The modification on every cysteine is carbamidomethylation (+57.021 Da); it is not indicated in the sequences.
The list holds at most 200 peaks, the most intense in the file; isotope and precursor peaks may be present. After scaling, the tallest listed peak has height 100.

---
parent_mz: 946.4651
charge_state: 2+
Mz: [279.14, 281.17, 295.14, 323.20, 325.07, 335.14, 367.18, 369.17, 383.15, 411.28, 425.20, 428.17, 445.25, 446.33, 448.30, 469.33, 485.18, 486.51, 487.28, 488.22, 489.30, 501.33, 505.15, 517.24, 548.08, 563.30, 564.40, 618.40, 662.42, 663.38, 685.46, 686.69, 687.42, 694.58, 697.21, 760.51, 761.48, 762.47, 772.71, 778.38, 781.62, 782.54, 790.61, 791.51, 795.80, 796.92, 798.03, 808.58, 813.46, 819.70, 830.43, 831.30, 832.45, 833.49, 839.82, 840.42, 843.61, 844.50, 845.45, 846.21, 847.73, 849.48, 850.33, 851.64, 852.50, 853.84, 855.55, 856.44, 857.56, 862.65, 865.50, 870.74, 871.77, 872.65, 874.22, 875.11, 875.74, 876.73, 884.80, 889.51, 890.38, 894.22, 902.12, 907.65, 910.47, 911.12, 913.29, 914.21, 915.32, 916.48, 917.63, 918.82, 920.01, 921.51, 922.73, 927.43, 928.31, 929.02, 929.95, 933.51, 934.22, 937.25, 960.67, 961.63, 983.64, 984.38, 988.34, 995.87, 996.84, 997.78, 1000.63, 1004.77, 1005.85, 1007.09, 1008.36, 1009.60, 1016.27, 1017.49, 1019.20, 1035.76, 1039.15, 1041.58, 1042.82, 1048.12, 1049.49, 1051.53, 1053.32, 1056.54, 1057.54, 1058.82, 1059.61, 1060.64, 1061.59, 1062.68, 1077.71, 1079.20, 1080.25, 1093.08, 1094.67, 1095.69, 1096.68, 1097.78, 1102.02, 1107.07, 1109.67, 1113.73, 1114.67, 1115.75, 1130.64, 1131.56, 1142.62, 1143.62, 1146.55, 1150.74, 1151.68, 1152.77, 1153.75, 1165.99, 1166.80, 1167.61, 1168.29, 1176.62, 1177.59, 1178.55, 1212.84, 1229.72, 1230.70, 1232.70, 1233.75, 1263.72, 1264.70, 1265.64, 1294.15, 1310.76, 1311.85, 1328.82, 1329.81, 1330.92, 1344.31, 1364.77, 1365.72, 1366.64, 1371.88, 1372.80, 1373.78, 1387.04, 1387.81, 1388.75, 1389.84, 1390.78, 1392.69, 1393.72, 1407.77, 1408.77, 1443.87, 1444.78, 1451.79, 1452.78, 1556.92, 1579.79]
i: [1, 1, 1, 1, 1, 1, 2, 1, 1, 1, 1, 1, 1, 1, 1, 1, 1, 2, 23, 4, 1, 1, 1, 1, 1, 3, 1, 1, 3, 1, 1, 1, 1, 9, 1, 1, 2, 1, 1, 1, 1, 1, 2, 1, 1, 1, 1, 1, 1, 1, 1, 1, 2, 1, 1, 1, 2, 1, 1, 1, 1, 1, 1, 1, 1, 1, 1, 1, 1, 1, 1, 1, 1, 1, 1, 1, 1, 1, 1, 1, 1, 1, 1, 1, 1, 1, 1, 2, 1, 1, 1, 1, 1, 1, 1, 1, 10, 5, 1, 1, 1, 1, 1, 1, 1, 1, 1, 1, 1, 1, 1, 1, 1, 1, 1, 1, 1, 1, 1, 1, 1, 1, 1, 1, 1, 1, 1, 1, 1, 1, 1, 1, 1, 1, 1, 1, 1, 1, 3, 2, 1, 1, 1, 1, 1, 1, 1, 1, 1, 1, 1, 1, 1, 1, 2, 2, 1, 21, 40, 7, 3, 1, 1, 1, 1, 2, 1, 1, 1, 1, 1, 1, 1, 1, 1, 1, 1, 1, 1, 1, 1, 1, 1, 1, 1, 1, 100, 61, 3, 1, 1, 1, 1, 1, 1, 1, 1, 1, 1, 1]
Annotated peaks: y4+ (563.30), y4+ iso1 (564.40), y5+ (662.42), y5+ iso1 (663.38)
Top hit: LVVQ[+0.9840]STSDTQAVVDICR (prob. 80%); or another sequence or form (prob. 20%)

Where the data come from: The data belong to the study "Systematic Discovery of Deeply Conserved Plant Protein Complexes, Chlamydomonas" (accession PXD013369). The biological source of the sample is Chlamydomonas reinhardtii. Conditions of this sample: run type: fraction series; strain: UTEX 2337 (cell wall-less); material: whole cells; extract: nuclear extract (CelLytic PN kit); method: size exclusion fractionation (BioSep-SEC-s4000), Orbitrap Fusion; fraction: 34. Protease: trypsin. Fragment tolerance: 0.5 m/z.